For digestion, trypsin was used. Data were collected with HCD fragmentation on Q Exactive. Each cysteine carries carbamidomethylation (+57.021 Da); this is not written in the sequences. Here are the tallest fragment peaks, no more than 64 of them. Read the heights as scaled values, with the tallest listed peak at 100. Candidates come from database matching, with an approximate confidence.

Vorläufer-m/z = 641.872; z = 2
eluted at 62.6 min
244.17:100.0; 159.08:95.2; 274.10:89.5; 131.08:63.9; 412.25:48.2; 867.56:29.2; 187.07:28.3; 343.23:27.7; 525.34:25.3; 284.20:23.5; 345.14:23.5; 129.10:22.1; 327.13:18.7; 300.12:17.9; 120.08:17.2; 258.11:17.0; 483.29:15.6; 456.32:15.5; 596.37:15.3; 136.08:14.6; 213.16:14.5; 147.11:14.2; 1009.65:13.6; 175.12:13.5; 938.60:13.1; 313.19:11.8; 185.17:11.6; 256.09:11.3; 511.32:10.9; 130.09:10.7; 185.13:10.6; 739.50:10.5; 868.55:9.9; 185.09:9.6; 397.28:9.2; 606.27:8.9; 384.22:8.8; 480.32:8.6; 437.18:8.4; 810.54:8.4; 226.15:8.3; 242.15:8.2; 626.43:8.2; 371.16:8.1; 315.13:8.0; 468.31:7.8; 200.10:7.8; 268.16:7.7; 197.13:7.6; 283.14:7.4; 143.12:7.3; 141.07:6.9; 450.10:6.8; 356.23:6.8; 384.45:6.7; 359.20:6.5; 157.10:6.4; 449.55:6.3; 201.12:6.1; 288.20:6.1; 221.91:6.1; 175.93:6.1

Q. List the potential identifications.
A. SADAAGALAVIVPK, probability 0.99

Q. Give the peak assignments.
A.
mz,ion
244.17,y2+
159.08,b2+
274.10,b3+
131.08,a2+
867.56,y9+
187.07,internal-AD
343.23,y3+
284.20,internal-LAV
345.14,b4+
129.10,y1-H2O+
327.13,b4-H2O+
258.11,internal-ADA
456.32,y4+
213.16,internal-VI
147.11,y1+
938.60,y10+
313.19,internal-AGAL
185.17,internal-VI-CO
256.09,b3-H2O+
130.09,y1-NH3+
185.13,internal-AL
739.50,y7+
397.28,internal-LAVI
810.54,y8+
226.15,y2-H2O+
242.15,internal-GAL
626.43,y6+
315.13,internal-DAAG
200.10,internal-AAG
197.13,internal-VP
141.07,b2-H2O+

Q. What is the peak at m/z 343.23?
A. Peak at m/z 343.23, assigned y3+: the last 3 residues (VPK), charge 1+.

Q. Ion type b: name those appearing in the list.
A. b2, b3 and b4.

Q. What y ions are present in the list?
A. y1, y2, y3, y4, y6, y7, y8, y9 and y10.